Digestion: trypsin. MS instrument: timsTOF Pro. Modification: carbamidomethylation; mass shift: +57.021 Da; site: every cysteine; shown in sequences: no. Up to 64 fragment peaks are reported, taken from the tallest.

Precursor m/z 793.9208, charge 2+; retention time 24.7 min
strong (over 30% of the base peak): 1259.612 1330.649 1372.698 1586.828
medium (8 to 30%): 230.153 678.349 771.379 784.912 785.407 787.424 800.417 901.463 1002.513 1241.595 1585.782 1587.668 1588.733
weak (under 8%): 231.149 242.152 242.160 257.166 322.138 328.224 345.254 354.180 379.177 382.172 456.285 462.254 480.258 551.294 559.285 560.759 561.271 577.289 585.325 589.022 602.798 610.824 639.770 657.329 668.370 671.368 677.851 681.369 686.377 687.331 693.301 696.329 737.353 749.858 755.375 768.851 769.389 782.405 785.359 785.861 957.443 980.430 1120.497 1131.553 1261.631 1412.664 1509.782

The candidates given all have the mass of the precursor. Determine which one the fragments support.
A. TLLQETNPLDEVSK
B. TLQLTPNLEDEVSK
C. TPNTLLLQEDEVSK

A

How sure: almost certain
Peak labels:
462.254: y4
577.289: y5 +D
787.424: y7 +PL
901.463: y8 +N
1002.513: y9 +T
1131.553: y10 +E
1259.612: y11 +Q
1372.698: y12 +L
328.224: b3 +TLL
456.285: b4 +Q
585.325: b5 +E
686.377: b6 +T
800.417: b7 +N
1241.595: y11-H2O
677.851: y12-H2O(2+)
668.370: b6-H2O
782.405: b7-H2O
784.912: precursor-H2O(2+)
785.407: precursor-NH3(2+)
1586.828: precursor